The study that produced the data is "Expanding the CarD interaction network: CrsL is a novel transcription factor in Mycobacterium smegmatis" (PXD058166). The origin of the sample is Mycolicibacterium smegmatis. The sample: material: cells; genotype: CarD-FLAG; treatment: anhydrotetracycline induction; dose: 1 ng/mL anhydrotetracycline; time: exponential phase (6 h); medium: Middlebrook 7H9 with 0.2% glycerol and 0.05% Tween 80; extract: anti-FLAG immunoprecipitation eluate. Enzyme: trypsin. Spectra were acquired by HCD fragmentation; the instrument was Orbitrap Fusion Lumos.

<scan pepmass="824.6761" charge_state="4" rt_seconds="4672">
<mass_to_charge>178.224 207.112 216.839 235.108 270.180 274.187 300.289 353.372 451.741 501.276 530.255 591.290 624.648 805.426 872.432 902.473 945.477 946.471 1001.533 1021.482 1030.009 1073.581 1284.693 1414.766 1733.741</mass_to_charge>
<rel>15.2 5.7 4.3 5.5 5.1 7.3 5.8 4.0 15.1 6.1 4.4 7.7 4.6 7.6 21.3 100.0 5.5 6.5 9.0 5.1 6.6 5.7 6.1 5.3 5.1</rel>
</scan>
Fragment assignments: 274.187 [y2]; 591.290 [y5]; 805.426 [y7]; 902.473 [y8]; 451.741 [y8 2+]; 1001.533 [y9]; 501.276 [y9 2+]; 270.180 [b3]; 1284.693 [b12]; 872.432 [b17 2+]; 1030.009 [b20-H2O 2+]; 207.112 [int(SF-CO)]; 235.108 [int(SF)]
Putative IDs:
* VGLVNAVNRFDVEAGSDFVSFAVPTIMGEVR: 0.90
Mods: none
Molecular formula: C147H231N39O45S
Calculated mass: 3294.6707 Da
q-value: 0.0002
Protein's organism: Mycolicibacterium smegmatis
Stretches of unproven order: V1-L3, V4-V12, E13-D17, F18-A22, T25-I26, M27-E29, V30-R31